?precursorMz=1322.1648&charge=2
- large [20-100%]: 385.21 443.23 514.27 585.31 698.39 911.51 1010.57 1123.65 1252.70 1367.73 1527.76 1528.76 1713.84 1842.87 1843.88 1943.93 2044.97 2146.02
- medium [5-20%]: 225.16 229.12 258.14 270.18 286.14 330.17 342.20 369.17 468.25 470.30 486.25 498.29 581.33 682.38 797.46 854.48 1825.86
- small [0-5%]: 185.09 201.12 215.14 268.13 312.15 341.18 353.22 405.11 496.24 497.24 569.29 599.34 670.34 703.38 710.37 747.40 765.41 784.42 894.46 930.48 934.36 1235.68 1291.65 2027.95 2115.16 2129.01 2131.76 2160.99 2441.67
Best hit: GVLDLTTTEWC(cam)DELVGGVLAAGPNR
ID confidence: 0.99
Mods: carbamidomethylation on C11
Error: +5.3 ppm
Bonds covered: 19 of 24
Protein's organism: Tepidimicrobium xylanilyticum
Peptide ends: one end was not made by the enzyme
Identified fragments:
- internal LD-CO, 201.12
- internal LT, 215.14
- internal LD, 229.12
- b3+, 270.18
- internal DLT-H2O, 312.15
- internal DLT, 330.17
- internal LDL, 342.20
- b4+, 385.21
- internal C(cam)DE, 405.11
- y4+, 443.23
- a5+, 470.30
- y5-NH3+, 497.24
- b5+, 498.29
- y5+, 514.27
- b6-H2O+, 581.33
- y6+, 585.31
- b6+, 599.34
- b7-H2O+, 682.38
- y7+, 698.39
- y8+, 797.46
- y9+, 854.48
- y10+, 911.51
- b9+, 930.48
- y11+, 1010.57
- y12+, 1123.65
- y13-NH3+, 1235.68
- y13+, 1252.70
- y14+, 1367.73
- y15+, 1527.76
- y15+ isotope, 1528.76
- y16+, 1713.84
- y17-NH3+, 1825.86
- y17+, 1842.87
- y17+ isotope, 1843.88
- y18+, 1943.93
- y19-NH3+, 2027.95
- y19+, 2044.97
- y20-NH3+, 2129.01
- y20+, 2146.02

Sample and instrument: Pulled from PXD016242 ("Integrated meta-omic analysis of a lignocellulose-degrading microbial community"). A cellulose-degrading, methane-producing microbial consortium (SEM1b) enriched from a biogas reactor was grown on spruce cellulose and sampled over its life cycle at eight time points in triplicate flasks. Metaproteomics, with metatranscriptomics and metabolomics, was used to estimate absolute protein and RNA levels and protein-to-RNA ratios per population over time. Cells separated from substrate by centrifugation, bead-beating lysis, SDS-PAGE with each lane cut into 16 slices, in-gel trypsin digestion, C18 desalting; nanoLC-MS/MS on Q Exactive, 90 min gradient, data-dependent top-10, label-free quantification. Sample conditions: organism: SEM1b microbial consortium (Ruminiclostridium thermocellum, Coprothermobacter proteolyticus, Methanothermobacter thermautotrophicus and others); material: cells from culture; medium: spruce cellulose medium; time: 23 h. Protein digestion was performed with trypsin. The mass spectrometer used was Q Exactive, with HCD as the fragmentation method.